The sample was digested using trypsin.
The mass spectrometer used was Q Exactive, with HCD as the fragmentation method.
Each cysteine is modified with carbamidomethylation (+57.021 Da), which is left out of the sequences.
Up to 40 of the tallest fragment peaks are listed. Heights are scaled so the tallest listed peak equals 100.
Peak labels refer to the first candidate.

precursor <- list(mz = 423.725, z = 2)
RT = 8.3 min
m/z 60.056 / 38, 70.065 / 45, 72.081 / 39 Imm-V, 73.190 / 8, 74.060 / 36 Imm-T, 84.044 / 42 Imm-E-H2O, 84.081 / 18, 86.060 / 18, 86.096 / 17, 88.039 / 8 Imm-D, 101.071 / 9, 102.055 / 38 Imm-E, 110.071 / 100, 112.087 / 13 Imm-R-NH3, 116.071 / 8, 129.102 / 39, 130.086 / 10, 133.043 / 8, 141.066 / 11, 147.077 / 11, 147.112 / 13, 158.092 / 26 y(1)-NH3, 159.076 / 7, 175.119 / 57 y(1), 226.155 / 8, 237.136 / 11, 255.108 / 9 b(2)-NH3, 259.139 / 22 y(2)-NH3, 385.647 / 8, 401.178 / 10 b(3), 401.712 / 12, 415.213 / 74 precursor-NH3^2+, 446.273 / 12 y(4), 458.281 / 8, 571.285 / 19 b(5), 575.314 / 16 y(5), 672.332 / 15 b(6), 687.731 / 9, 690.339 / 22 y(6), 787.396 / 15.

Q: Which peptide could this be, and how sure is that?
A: RDEAVTR
Conf.: almost certain
Close rivals: none

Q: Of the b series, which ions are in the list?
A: b3, b5 and b6.

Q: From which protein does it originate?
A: Cinnamyl alcohol dehydrogenase 7 (CAD7, Q02971, Arabidopsis thaliana), residues 216 to 222; the same sequence is also encoded elsewhere (other genes: 2).